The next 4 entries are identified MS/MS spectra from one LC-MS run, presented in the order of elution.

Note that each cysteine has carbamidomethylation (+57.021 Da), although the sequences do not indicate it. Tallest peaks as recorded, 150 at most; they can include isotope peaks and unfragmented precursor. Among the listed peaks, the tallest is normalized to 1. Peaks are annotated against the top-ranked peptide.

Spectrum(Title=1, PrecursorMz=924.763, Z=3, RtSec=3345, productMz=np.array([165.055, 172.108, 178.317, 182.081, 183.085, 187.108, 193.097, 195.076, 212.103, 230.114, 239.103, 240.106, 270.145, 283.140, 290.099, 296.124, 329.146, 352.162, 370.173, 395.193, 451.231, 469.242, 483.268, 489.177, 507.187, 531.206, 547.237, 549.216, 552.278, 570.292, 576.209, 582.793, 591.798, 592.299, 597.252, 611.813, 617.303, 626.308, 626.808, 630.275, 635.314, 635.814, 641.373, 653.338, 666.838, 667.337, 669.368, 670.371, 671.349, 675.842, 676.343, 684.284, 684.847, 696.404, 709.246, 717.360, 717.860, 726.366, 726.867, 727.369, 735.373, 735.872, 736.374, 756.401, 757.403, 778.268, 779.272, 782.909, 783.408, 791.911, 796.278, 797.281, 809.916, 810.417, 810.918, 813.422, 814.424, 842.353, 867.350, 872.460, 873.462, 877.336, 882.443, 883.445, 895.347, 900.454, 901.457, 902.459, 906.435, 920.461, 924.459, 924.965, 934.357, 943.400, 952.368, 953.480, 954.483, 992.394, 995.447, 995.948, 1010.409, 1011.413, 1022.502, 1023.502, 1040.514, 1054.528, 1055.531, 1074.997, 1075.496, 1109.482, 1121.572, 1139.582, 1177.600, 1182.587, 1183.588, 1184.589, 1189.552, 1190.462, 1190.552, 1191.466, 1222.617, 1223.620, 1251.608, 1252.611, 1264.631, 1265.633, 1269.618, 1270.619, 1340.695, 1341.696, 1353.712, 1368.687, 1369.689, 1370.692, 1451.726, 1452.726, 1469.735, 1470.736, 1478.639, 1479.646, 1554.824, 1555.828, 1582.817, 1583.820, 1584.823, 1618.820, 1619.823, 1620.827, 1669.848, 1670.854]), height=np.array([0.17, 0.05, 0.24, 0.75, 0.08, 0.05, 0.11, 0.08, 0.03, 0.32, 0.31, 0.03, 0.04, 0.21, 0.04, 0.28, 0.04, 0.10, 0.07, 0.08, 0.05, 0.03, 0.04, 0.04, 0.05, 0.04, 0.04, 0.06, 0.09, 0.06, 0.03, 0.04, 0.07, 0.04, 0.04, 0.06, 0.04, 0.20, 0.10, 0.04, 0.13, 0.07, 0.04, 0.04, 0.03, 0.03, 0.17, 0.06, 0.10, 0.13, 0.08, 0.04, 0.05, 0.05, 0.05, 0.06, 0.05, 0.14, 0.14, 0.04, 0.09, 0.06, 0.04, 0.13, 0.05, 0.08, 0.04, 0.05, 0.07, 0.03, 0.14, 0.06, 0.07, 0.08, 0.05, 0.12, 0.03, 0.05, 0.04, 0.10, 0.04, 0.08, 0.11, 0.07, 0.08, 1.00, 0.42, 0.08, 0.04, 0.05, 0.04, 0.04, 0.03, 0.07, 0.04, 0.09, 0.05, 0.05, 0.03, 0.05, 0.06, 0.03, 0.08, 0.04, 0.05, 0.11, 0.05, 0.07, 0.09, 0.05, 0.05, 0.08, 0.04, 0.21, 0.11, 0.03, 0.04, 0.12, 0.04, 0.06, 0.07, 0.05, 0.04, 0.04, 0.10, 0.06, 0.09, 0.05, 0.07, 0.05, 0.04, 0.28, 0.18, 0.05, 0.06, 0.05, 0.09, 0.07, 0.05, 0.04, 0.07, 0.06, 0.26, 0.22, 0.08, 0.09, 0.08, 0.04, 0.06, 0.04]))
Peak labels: y1 = 182.08 | y1 isotope = 183.09 | int SV = 187.11 | b2-H2O = 212.10 | b2 = 230.11 | y2 = 239.10 | y2 isotope = 240.11 | int PGQ = 283.14 | int SSD = 290.10 | y3 = 296.12 | int SGSP = 329.15 | int SPGQ = 370.17 | y4 = 395.19 | int PGQSV = 469.24 | b4 = 483.27 | int PGQSVT = 570.29 | b12-H2O^2 = 582.79 | b12^2 = 591.80 | b12^2 isotope = 592.30 | y6 = 597.25 | b13-H2O^2 = 626.31 | b13-H2O^2 isotope = 626.81 | b13^2 = 635.31 | b13^2 isotope = 635.81 | a6 = 641.37 | b6 = 669.37 | b6 isotope = 670.37 | b14-H2O^2 = 675.84 | b14-H2O^2 isotope = 676.34 | y7 = 684.28 | b14^2 = 684.85 | b15-H2O^2 = 726.37 | b15-H2O^2 isotope = 726.87 | b15-H2O^2 2nd isotope = 727.37 | b15^2 = 735.37 | b15^2 isotope = 735.87 | b15^2 2nd isotope = 736.37 | b7 = 756.40 | b7 isotope = 757.40 | b16-H2O^2 = 782.91 | b16-H2O^2 isotope = 783.41 | b16^2 = 791.91 | b8 = 813.42 | b8 isotope = 814.42 | y9 = 842.35 | a9 = 872.46 | a9 isotope = 873.46 | b9-H2O = 882.44 | b9-H2O isotope = 883.45 | b9 = 900.45 | b9 isotope = 901.46 | b9 2nd isotope = 902.46 | b18-H2O^2 = 906.44 | y10 = 943.40 | b11 = 1054.53 | b11 isotope = 1055.53 | b12 = 1182.59 | b12 isotope = 1183.59 | b12 2nd isotope = 1184.59 | b24^2 = 1189.55 | y12 = 1190.46 | y12 isotope = 1191.47 | b13-H2O = 1251.61 | b13-H2O isotope = 1252.61 | b13 = 1269.62 | b13 isotope = 1270.62 | a14 = 1340.70 | a14 isotope = 1341.70 | b14 = 1368.69 | b14 isotope = 1369.69 | b14 2nd isotope = 1370.69 | b15-H2O = 1451.73 | b15-H2O isotope = 1452.73 | b15 = 1469.74 | b15 isotope = 1470.74 | a16 = 1554.82 | a16 isotope = 1555.83 | b16 = 1582.82 | b16 isotope = 1583.82 | b16 2nd isotope = 1584.82 | b17 = 1669.85 | b17 isotope = 1670.85
Sequences that fit:
  TQPRSVSGSPGQSVTISCTGTSSDVGGY, 99%
Observed mass: 2771.267 Da

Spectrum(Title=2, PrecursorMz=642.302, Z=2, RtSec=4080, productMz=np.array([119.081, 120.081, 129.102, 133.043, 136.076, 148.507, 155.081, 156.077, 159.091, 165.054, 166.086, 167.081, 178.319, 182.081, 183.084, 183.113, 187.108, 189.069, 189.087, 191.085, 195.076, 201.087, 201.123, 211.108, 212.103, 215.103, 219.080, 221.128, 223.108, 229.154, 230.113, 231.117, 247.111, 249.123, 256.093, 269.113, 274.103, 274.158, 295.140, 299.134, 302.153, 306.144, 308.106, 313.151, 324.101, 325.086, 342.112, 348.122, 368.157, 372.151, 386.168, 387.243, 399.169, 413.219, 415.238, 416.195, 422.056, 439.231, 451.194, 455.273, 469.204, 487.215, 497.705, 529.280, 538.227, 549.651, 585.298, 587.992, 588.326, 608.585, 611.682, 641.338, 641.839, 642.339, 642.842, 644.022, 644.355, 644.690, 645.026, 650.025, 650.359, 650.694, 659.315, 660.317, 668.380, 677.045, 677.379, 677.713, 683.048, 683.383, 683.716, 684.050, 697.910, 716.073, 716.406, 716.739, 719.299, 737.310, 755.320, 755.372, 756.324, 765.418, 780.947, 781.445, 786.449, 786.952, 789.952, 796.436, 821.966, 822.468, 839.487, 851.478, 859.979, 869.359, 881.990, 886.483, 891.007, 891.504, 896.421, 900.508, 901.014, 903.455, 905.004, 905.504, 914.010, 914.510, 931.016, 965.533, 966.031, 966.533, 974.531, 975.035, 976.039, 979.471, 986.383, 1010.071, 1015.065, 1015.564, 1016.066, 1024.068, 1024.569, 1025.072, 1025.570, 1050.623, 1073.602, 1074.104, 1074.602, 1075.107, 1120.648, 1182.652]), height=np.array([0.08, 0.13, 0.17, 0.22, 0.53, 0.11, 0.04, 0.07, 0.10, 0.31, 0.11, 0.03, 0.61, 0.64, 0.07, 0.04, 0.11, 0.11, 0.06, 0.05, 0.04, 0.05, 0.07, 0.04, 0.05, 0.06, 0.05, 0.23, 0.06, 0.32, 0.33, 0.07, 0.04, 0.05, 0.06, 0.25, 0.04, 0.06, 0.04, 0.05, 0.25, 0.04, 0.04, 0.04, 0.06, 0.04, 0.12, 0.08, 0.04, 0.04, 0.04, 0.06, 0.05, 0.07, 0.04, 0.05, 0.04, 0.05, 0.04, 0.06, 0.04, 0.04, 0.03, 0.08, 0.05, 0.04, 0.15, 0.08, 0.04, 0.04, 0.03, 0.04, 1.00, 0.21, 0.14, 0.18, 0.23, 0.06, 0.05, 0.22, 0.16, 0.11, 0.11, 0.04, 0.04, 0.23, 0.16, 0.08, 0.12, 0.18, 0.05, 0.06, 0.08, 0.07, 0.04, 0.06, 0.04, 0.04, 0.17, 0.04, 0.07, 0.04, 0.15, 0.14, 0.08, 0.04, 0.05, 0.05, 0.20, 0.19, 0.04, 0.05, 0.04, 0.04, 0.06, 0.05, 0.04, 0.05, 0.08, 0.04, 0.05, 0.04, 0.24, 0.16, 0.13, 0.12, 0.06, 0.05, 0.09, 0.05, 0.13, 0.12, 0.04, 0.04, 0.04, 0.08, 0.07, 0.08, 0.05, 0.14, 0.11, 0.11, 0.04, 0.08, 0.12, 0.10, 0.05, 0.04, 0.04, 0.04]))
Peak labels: imm. Y = 136.08 | y1 = 182.08 | y1 isotope = 183.08 | b2 = 189.07 | y2 = 269.11 | a3 = 274.16 | b3 = 302.15 | a4 = 387.24 | b4 = 415.24 | b5 = 529.28 | y8-H2O = 737.31 | y8 = 755.32 | y8 isotope = 756.32 | y9 = 869.36 | b10-H2O = 896.42
Sequences that fit:
  MGIINPSGGSTSY, 99%
Observed mass: 1282.589 Da

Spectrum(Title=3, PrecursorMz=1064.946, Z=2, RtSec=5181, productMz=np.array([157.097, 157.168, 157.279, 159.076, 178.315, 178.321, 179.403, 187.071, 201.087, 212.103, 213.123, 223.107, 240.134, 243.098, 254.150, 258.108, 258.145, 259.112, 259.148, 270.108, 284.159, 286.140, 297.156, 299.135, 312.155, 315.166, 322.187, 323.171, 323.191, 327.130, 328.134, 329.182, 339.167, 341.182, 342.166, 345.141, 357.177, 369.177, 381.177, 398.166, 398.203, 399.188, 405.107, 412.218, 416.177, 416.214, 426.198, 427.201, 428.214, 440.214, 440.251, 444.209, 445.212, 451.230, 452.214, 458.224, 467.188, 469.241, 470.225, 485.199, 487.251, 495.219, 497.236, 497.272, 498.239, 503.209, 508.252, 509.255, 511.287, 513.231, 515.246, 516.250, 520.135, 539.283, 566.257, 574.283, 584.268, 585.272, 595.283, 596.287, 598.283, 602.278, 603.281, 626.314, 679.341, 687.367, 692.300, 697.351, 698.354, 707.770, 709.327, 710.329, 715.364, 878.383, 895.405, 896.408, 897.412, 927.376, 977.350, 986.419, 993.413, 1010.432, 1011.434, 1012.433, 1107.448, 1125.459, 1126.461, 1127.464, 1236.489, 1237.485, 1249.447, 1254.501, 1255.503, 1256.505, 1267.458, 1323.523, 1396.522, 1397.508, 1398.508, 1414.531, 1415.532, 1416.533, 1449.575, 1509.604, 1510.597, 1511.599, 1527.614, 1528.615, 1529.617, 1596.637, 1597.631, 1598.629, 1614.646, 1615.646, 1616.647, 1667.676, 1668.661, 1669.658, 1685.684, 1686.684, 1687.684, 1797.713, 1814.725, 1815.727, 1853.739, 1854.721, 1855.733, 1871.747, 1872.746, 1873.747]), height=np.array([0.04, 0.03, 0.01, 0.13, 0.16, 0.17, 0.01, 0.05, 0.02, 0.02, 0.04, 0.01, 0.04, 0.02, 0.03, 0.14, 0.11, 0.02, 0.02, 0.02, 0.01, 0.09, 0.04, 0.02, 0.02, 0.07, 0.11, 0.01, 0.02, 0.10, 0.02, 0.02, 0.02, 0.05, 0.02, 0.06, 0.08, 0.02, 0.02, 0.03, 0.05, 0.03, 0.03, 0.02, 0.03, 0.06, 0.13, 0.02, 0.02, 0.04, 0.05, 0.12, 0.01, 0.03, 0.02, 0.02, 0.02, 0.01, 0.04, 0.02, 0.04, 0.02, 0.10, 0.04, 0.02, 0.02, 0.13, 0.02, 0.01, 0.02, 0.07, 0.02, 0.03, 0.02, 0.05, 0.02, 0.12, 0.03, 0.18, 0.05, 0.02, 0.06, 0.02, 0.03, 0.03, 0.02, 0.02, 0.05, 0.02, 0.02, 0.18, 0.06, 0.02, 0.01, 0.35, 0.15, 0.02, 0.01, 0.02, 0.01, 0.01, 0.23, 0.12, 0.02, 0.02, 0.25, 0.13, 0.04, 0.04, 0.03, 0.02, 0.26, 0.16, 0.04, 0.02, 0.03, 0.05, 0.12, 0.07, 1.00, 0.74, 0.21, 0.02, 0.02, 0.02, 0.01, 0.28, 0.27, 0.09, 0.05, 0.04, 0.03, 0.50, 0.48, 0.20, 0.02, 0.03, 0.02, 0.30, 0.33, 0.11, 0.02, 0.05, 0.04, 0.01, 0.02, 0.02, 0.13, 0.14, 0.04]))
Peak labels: int VG = 157.10 | b2 = 159.08 | int GE = 187.07 | int EA = 201.09 | b3-H2O = 240.13 | int GEA = 258.11 | b3 = 258.15 | int GEA isotope = 259.11 | b3 isotope = 259.15 | int VGE = 286.14 | b4-H2O = 297.16 | b4 = 315.17 | y2 = 322.19 | y2 isotope = 323.19 | int GEAS = 345.14 | int AVGE = 357.18 | int CED = 405.11 | a5 = 416.21 | b5-H2O = 426.20 | b5-H2O isotope = 427.20 | b5 = 444.21 | b5 isotope = 445.21 | y3 = 451.23 | a6 = 487.25 | b6-H2O = 497.24 | b6-H2O isotope = 498.24 | y4 = 508.25 | y4 isotope = 509.26 | b6 = 515.25 | b6 isotope = 516.25 | int CEDD = 520.14 | a7 = 574.28 | b7-H2O = 584.27 | b7-H2O isotope = 585.27 | y5 = 595.28 | y5 isotope = 596.29 | b7 = 602.28 | b7 isotope = 603.28 | a8 = 687.37 | y6-NH3 = 692.30 | b8-H2O = 697.35 | b8-H2O isotope = 698.35 | y11^2 = 707.77 | y6 = 709.33 | y6 isotope = 710.33 | b8 = 715.36 | y7-NH3 = 878.38 | y7 = 895.41 | y7 isotope = 896.41 | y7 2nd isotope = 897.41 | y16-H2O^2 = 927.38 | b10-H2O = 986.42 | y8-NH3 = 993.41 | y8 = 1010.43 | y8 isotope = 1011.43 | y8 2nd isotope = 1012.43 | y9-H2O = 1107.45 | y9 = 1125.46 | y9 isotope = 1126.46 | y9 2nd isotope = 1127.46 | y10-H2O = 1236.49 | y10-H2O isotope = 1237.49 | y10 = 1254.50 | y10 isotope = 1255.50 | y10 2nd isotope = 1256.51 | y11-H2O = 1396.52 | y11-NH3 = 1397.51 | y11-NH3 isotope = 1398.51 | y11 = 1414.53 | y11 isotope = 1415.53 | y11 2nd isotope = 1416.53 | y12-H2O = 1509.60 | y12-NH3 = 1510.60 | y12-NH3 isotope = 1511.60 | y12 = 1527.61 | y12 isotope = 1528.62 | y12 2nd isotope = 1529.62 | y13-H2O = 1596.64 | y13-H2O isotope = 1597.63 | y13-H2O 2nd isotope = 1598.63 | y13 = 1614.65 | y13 isotope = 1615.65 | y13 2nd isotope = 1616.65 | y14-H2O = 1667.68 | y14-NH3 = 1668.66 | y14-NH3 isotope = 1669.66 | y14 = 1685.68 | y14 isotope = 1686.68 | y14 2nd isotope = 1687.68 | y15-NH3 = 1797.71 | y15 = 1814.73 | y15 isotope = 1815.73 | y16-H2O = 1853.74 | y16 = 1871.75 | y16 isotope = 1872.75 | y16 2nd isotope = 1873.75
Sequences that fit:
  SAVGEASICEDDWNSGERF, 99%
Observed mass: 2127.877 Da

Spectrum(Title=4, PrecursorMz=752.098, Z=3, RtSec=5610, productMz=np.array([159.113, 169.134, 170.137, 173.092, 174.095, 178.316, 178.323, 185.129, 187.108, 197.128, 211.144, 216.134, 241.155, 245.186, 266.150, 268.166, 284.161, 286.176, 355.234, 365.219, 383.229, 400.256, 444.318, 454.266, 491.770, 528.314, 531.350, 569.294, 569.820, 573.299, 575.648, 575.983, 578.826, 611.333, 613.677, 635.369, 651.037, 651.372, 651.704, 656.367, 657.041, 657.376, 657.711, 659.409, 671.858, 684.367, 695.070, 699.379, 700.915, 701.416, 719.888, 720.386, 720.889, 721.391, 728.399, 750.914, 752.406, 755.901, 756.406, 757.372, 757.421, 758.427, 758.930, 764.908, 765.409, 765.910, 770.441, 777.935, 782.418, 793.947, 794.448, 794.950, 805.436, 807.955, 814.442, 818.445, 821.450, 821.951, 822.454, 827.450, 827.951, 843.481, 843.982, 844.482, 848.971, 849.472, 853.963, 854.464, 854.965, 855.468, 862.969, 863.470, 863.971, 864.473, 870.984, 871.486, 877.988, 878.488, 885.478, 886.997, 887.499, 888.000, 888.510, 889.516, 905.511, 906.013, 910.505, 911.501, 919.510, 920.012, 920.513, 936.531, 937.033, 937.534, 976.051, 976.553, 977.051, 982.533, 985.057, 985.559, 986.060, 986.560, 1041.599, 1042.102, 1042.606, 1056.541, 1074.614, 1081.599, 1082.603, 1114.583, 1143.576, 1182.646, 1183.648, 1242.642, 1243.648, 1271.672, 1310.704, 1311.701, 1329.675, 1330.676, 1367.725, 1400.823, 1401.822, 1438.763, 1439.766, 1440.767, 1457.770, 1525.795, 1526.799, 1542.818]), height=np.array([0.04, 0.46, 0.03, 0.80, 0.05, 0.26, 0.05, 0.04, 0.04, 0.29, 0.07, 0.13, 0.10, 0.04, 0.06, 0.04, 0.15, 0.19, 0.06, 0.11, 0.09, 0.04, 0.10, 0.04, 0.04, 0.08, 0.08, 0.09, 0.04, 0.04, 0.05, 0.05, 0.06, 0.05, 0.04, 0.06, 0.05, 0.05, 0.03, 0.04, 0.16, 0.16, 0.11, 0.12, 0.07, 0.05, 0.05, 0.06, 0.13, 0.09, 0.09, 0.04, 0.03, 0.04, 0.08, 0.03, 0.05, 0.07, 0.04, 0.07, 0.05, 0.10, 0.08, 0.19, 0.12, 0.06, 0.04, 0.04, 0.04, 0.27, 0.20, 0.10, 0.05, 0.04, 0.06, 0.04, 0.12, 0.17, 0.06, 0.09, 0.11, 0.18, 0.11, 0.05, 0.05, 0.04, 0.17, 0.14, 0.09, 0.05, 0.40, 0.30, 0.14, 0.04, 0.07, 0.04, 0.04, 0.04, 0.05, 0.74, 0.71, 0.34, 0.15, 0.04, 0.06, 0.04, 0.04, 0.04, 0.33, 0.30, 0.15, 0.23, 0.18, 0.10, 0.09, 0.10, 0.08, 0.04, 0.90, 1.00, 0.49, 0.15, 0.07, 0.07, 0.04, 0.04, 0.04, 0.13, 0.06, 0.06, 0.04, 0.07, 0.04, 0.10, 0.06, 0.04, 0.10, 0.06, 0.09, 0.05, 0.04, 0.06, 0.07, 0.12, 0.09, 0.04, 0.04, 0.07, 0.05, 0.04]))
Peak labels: int VS-CO = 159.11 | int PV-CO = 169.13 | int PV-CO isotope = 170.14 | b2 = 173.09 | b2 isotope = 174.10 | int AL = 185.13 | int VS = 187.11 | int PV = 197.13 | int LP = 211.14 | int SK = 216.13 | y2 = 245.19 | int PVS-H2O = 266.15 | b3-H2O = 268.17 | int PVS = 284.16 | b3 = 286.18 | a4 = 355.23 | b4-H2O = 365.22 | b4 = 383.23 | int SKAL = 400.26 | y4 = 444.32 | int PVSVA = 454.27 | y5 = 531.35 | int PVSVAD = 569.29 | y20^3 = 657.04 | y20^3 isotope = 657.38 | y20^3 2nd isotope = 657.71 | y7 = 659.41 | y14^2 = 700.92 | y14^2 isotope = 701.42 | y15^2 = 758.43 | y15^2 isotope = 758.93 | y8-NH3 = 770.44 | y16^2 = 793.95 | y16^2 isotope = 794.45 | y16^2 2nd isotope = 794.95 | b17-NH3^2 = 818.45 | y17^2 = 843.48 | y17^2 isotope = 843.98 | y17^2 2nd isotope = 844.48 | b18-NH3^2 = 853.96 | b18-NH3^2 isotope = 854.46 | b18-NH3^2 2nd isotope = 854.97 | b18-NH3^2 3rd isotope = 855.47 | y18-H2O^2 = 877.99 | y18-NH3^2 = 878.49 | y18^2 = 887.00 | y18^2 isotope = 887.50 | y18^2 2nd isotope = 888.00 | y18^2 3rd isotope = 888.51 | y19^2 = 936.53 | y19^2 isotope = 937.03 | y19^2 2nd isotope = 937.53 | y20-H2O^2 = 976.05 | y20-H2O^2 isotope = 976.55 | y20-H2O^2 2nd isotope = 977.05 | y20^2 = 985.06 | y20^2 isotope = 985.56 | y20^2 2nd isotope = 986.06 | y20^2 3rd isotope = 986.56 | y21^2 = 1041.60 | y21^2 isotope = 1042.10 | y21^2 2nd isotope = 1042.61 | y11 = 1074.61 | y14 = 1400.82 | y14 isotope = 1401.82
Sequences that fit:
  TALPVSVADGRISVTQGASKALL, 99%
Observed mass: 2253.272 Da

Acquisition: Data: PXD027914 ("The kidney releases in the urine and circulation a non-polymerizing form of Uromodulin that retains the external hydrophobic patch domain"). The sample under study is from Homo sapiens. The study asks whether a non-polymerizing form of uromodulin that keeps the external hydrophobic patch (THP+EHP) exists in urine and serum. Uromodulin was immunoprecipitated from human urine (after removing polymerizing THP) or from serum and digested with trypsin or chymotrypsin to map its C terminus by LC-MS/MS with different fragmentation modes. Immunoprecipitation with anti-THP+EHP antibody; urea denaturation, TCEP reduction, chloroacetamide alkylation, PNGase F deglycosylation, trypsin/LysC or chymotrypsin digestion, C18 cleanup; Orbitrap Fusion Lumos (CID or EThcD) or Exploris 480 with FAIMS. Sample conditions: method: Orbitrap Fusion Lumos, chymotrypsin digest, EThcD. Digestion: chymotrypsin. Acquired with HCD fragmentation.